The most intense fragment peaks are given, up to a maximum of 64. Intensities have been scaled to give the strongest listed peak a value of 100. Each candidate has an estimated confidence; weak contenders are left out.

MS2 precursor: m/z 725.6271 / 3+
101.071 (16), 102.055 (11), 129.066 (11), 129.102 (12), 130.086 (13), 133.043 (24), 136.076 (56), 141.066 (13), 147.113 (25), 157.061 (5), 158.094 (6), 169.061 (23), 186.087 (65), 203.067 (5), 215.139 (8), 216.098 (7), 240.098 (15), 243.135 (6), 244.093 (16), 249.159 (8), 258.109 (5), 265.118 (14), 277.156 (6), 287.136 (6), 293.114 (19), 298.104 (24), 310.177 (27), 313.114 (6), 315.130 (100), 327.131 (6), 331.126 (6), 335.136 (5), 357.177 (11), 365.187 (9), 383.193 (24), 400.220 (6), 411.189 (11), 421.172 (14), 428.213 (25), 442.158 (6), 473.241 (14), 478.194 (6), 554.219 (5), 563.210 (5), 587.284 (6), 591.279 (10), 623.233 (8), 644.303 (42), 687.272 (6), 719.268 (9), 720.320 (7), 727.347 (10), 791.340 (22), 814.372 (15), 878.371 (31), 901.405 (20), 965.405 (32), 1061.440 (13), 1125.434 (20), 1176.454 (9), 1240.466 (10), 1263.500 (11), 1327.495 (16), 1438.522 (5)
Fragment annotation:
101.071 → imm(Q)
102.055 → imm(E)
129.102 → y1-18
130.086 → y1-17
133.043 → imm(C(cam))
136.076 → imm(Y)
147.113 → y1
158.094 → a2
169.061 → b2-17
186.087 → b2
203.067 → internal SD
215.139 → internal EI-28
216.098 → internal QS
240.098 → internal EQ-18
243.135 → internal EI
244.093 → internal NE
249.159 → internal IY-28
258.109 → internal EQ
265.118 → internal YE-28
277.156 → internal IY
287.136 → a3
293.114 → internal YE
298.104 → b3-17
310.177 → y2
313.114 → internal QSD-18
315.130 → b3
331.126 → internal QSD
335.136 → internal GNY
357.177 → internal NEI
400.220 → a4
411.189 → b4-17
421.172 → internal YEQ
428.213 → b4
473.241 → y3
554.219 → y9-18(2+)
587.284 → y4
591.279 → b5
644.303 → y5
719.268 → y12-18(2+)
720.320 → b6
727.347 → y6-64
791.340 → y6
814.372 → y7-64
878.371 → y7
901.405 → y8-64
965.405 → y8
1061.440 → y9-64
1125.434 → y9
1240.466 → y10
1263.500 → y11-64
1327.495 → y11
1438.522 → y12-17
Top candidate: ANEIYEQSDC(cam)SSM(ox)GNYYK 99%
PTMs: carbamidomethylation on C10 and oxidation on M13
Precursor error: +1.2 ppm
Matched intensity: 89%
Bond coverage: 16 of 17
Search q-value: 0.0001
Source protein: Mitochondrial metalloendopeptidase OMA1 (OMA1, P36163)
Organism: Saccharomyces cerevisiae
Residues whose order the peaks leave open: A1-N2

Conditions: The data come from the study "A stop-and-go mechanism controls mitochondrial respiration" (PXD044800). Organism(s): Saccharomyces cerevisiae. Sample details: material: mitochondria. enzyme=trypsin. The instrument used was Orbitrap Exploris 480.